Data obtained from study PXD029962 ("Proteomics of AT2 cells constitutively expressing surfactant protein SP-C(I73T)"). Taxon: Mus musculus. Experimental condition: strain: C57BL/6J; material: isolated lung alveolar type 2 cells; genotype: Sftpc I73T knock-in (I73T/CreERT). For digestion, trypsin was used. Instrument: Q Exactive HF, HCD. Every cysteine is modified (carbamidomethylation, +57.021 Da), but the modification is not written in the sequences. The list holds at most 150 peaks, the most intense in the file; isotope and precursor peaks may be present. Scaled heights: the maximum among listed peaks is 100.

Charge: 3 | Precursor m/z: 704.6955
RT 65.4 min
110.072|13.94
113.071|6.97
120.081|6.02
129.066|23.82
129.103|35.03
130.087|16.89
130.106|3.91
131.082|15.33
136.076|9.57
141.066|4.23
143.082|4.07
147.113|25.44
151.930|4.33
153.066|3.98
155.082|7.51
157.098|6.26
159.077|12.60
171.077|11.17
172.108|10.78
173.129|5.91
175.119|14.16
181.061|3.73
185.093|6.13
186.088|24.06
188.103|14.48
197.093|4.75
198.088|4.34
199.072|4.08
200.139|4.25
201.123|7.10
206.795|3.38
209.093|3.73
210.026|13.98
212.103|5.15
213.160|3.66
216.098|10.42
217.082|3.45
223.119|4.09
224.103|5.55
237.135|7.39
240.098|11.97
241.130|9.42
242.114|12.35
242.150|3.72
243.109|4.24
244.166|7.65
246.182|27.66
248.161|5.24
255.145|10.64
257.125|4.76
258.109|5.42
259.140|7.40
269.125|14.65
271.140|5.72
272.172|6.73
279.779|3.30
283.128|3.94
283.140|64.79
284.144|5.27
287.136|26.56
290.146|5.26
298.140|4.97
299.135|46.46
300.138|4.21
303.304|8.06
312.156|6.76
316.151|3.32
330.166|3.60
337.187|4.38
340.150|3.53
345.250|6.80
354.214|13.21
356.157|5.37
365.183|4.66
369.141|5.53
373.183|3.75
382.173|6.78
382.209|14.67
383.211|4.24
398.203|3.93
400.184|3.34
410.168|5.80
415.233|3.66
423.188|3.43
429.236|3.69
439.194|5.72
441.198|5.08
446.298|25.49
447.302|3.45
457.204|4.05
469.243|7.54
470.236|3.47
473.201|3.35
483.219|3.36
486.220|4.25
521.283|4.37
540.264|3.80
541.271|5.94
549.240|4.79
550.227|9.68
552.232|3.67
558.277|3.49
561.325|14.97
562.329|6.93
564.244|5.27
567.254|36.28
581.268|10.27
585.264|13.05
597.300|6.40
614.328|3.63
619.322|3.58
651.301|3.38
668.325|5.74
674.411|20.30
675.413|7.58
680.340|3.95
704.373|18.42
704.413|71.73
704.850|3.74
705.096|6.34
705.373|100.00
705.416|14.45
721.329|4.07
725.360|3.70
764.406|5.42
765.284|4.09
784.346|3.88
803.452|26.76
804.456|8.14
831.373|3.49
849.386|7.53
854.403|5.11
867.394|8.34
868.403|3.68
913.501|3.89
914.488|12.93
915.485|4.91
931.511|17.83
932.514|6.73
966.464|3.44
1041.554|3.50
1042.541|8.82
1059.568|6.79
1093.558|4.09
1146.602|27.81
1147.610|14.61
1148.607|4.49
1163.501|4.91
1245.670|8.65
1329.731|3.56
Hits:
1. GAGTP[+15.9949]GQPGQVSQQELDTVVK, medium, 75%
2. none of these, very low, 25%
Annotation: 129.07 b_2 | 129.10 y_1-H2O | 130.09 y_1-NH3 | 130.11 y_1-H2O iso1 | 131.08 int(GT-CO) | 141.07 int(GT-H2O) | 143.08 int(P[+15.9949]G-CO) | 147.11 y_1 | 155.08 int(PG) | 159.08 int(GT) | 171.08 int(P[+15.9949]G) | 173.13 y_3^2 | 186.09 b_3 | 188.10 int(SQ-CO) | 198.09 int(SQ-H2O) | 199.07 int(DT-H2O) | 201.12 int(TV) | 216.10 int(SQ) | 217.08 int(DT) | 240.10 int(QE-H2O) | 246.18 y_2 | 257.13 int(QQ) | 258.11 int(QE) | 259.14 a_4 | 269.13 b_4-H2O | 283.14 int(GQP) | 284.14 int(GQP) iso1 | 287.14 b_4 | 298.14 int(DTV-H2O) | 299.14 int(P[+15.9949]GQ) | 300.14 int(P[+15.9949]GQ) iso1 | 312.16 int(LDT-H2O) | 316.15 int(DTV) | 330.17 int(LDT) | 345.25 y_3 | 382.17 b_5-H2O | 382.21 int(PGQV) | 383.21 int(PGQV) iso1 | 400.18 b_5 | 429.24 int(LDTV) | 439.19 b_6-H2O | 446.30 y_4 | 447.30 y_4 iso1 | 457.20 b_6 | 469.24 int(PGQVS) | 473.20 int(SQQE) | 486.22 int(QELD) | 521.28 y_9-H2O^2 | 561.33 y_5 | 562.33 y_5 iso1 | 567.25 b_7-H2O | 581.27 int(P[+15.9949]GQPGQ) | 585.26 b_7 | 597.30 int(PGQVSQ) | 614.33 y_11-H2O^2 | 674.41 y_6 | 675.41 y_6 iso1 | 721.33 b_9-H2O | 764.41 y_14^2 | 803.45 y_7 | 804.46 y_7 iso1 | 849.39 b_10-H2O | 867.39 b_10 | 868.40 b_10 iso1 | 913.50 y_8-H2O | 914.49 y_8-NH3 | 915.49 y_8-NH3 iso1 | 931.51 y_8 | 932.51 y_8 iso1 | 966.46 b_11 | 1041.55 y_9-H2O | 1042.54 y_9-NH3 | 1059.57 y_9 | 1146.60 y_10 | 1147.61 y_10 iso1 | 1148.61 y_10 iso2 | 1245.67 y_11